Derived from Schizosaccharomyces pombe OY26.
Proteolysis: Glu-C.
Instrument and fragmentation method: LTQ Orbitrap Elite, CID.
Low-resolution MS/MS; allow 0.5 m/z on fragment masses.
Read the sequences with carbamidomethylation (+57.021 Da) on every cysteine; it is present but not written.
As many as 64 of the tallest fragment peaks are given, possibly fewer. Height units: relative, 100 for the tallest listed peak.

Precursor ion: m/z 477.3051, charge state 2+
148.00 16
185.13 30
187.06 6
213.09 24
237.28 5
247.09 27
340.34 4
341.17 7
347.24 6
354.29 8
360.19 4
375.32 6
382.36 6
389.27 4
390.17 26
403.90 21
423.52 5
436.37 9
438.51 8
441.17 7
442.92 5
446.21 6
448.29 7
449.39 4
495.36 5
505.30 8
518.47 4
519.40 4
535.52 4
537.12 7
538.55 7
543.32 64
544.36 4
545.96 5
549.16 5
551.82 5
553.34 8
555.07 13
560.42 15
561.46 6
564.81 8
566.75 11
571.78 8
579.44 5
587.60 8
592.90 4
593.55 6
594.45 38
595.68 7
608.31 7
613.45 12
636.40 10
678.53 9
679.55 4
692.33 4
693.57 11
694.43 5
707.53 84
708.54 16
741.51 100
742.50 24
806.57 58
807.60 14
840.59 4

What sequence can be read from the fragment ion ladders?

Precursor neutral mass is 952.596 Da (m/z 477.3051, charge state 2+).

y series, C-terminal residue first, counted from water plus a proton (19.018):
y1 148.00: +128.98 = E
y2 247.09: +99.09 = V
y3 360.19: +113.10 = L/I
y 613.45: +253.26 = a gap (could be P + R, in either order)
y 741.51: +128.06 = K/Q
y 840.59: +99.08 = V
Gap from the last y ion to MH+: 113.01 = L/I

b series, read from the N-terminus, beginning at a proton (1.007):
b2 213.09: +212.08 = a gap (could be D + P, or L/I + V, in either order)
b 495.36: +282.27 = an unassigned stretch
b 594.45: +99.09 = V
b 707.53: +113.08 = L/I
b 806.57: +99.04 = V
Spacing between the final b ion and MH+ minus water: 129.02 = E

Joining the ladders at b 495.36 and y 613.45: 154.20 = a gap (could be G + P, in either order)

From these steps alone: LV(K/Q)[154.20 Da]VLVE. I and L are not distinguished.

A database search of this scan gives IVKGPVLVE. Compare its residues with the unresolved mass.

154.20 = GP (calculated 154.074)
Peptide mass: 952.596 Da (calculated).

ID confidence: 0.99
Marked peaks:
y_7	741.51
b_7	707.53
b_8	806.57
b_6	594.45
a_2	185.13
y_2	247.09
y_7 isotope	742.50
b_2	213.09
b_8++	403.90
b_7 isotope	708.54
y_1	148.00
b_8 isotope	807.60
y_6	613.45
b_5	495.36
y_8	840.59
y_3	360.19